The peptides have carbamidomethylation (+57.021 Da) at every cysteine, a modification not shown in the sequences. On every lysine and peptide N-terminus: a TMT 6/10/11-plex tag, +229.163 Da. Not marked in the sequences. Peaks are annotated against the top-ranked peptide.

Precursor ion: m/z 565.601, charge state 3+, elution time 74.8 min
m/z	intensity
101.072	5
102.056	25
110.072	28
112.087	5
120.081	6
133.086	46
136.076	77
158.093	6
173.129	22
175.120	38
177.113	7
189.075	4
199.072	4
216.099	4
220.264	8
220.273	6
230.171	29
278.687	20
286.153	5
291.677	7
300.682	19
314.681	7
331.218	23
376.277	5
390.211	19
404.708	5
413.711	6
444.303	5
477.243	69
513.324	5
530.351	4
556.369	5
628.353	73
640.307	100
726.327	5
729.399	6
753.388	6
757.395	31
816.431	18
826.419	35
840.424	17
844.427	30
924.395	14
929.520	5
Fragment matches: 175.120 = y1 +R; 390.211 = y3 +SQ; 477.243 = y4 +S; 640.307 = y5 +Y; 753.388 = y6 +I; 840.424 = y7 +S; 331.218 = b1 +T; 444.303 = b2 +L; 726.327 = b4 +S(ph)D; 158.093 = y1-NH3; 286.153 = y2-NH3; 513.324 = b3-H3PO4; 628.353 = b4-H3PO4; 757.395 = b5-H3PO4; 844.427 = b6-H3PO4; 924.395 = b6-H2O; 216.099 = internal SQ; 101.072 = Imm-Q; 102.056 = Imm-E; 112.087 = Imm-R-NH3; 136.076 = Imm-Y; 230.171 = tag ion
Best hit: TLS(ph)DESIYSSQR - high
Modifications: phosphorylation on S3
Formula: C65[13C]4H113N17[15N]O29P
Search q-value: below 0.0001
Organism: Mus musculus
Neutral mass: 1693.781 Da

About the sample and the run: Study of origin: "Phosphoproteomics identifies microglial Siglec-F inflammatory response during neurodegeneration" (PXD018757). Origin (species): Mus musculus. The sample: method: TMT labelled, phosphopeptide enrichment, LC-MS/MS. The protease here was trypsin. Fragmentation used: HCD.